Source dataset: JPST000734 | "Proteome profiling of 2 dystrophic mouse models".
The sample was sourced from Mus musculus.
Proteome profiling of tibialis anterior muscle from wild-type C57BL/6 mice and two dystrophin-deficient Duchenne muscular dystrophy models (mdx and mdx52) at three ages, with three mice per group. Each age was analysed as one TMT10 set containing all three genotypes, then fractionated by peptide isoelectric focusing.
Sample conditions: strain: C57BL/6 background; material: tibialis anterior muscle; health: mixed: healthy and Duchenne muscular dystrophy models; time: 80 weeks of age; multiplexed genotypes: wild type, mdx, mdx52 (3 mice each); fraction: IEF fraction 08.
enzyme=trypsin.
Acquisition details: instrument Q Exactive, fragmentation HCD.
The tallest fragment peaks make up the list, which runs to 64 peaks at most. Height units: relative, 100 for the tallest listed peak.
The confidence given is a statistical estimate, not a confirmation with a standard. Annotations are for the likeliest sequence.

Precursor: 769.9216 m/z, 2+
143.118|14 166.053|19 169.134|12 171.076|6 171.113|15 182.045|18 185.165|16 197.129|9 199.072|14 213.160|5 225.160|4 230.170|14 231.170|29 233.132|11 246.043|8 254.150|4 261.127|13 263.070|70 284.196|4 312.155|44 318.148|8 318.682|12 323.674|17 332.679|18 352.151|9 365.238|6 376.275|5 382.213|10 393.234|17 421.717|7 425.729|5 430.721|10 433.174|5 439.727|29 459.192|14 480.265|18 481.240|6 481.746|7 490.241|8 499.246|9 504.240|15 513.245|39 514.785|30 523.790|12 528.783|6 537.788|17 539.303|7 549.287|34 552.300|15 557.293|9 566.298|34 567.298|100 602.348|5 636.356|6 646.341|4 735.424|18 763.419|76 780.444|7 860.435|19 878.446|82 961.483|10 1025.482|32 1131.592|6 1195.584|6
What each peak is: y2 +VL (231.170), b1 +[+229.1629]-Y (393.234), b2 +S (480.265), b3 +S (567.298), b5 +PV (763.419), b6 +D (878.446), b7 +M[+15.9949] (1025.482), b9 +LG (1195.584), y2-18 (213.160), b3-18 (549.287), b4-18 (646.341), b6-18 (860.435), b7-64 (961.483), b9-64 (1131.592), a1 (365.238), a3 (539.303), a5 (735.424), int LGI (284.196), int PVD (312.155), int M[+15.9949]LG (318.148), int DM[+15.9949]LG (433.174), int PVDM[+15.9949] (459.192), cleaved tag (230.170)
Interpretation: [+229.1629]-YSSPVDM[+15.9949]LGIVL
Certainty: very strong, 99%
Monoisotopic mass: 1537.8265 Da; Error: +1.4 ppm; Share of listed intensity explained: 49%; Backbone bonds with an ion: 8 of 11; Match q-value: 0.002; Protein's organism: Mus musculus; Termini: one end was not made by the enzyme